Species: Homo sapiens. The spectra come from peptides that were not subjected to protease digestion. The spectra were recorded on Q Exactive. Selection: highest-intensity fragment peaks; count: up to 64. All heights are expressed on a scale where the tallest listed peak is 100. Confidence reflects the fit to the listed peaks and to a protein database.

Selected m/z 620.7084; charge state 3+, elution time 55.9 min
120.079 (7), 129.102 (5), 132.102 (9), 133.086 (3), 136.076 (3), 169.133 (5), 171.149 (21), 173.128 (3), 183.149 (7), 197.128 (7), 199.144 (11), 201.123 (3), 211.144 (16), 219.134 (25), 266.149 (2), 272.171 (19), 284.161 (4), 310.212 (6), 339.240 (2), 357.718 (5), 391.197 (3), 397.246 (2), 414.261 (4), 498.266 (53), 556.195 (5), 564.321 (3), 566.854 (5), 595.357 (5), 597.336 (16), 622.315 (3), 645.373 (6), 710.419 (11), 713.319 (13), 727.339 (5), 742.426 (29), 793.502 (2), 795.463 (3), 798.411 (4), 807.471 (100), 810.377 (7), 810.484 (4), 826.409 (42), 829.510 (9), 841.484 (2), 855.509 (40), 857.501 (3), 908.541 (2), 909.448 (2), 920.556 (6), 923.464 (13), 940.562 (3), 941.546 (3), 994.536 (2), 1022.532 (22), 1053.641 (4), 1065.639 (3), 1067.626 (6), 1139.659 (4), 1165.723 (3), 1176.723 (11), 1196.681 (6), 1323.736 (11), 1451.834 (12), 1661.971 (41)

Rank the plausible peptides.
VVPLKGQAFLPLVPEPR (confidence 0.99)

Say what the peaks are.
272.171 y2+ +PR; 498.266 y4+ +PE; 597.336 y5+ +V; 710.419 y6+ +L; 807.471 y7+ +P; 920.556 y8+ +L; 1067.626 y9+ +F; 1323.736 y12+ +GQA; 1451.834 y13+ +K; 1661.971 y15+ +PL; 199.144 b2+ +VV; 793.502 b8+; 397.246 b8++; 940.562 b9+ +F; 1053.641 b10+ +L; 171.149 a2+; 169.133 internal VP-CO; 183.149 internal PL-CO; 197.128 internal VP; 211.144 internal PL; 310.212 internal VPL; 339.240 internal PLK; 595.357 internal PLKGQA; 120.079 immonium F

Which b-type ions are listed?
b2, b8, b9 and b10.

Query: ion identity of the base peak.
m/z 807.471 = y7+; the last 7 residues (PLVPEPR), charge 1+.

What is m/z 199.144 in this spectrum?
The peak at m/z 199.144 belongs to b2+, i.e. the first 2 residues (VV), charge 1+.

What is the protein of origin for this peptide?
Polyamine-transporting ATPase 13A2 (ATP13A2, Q9NQ11), residues 528 to 544.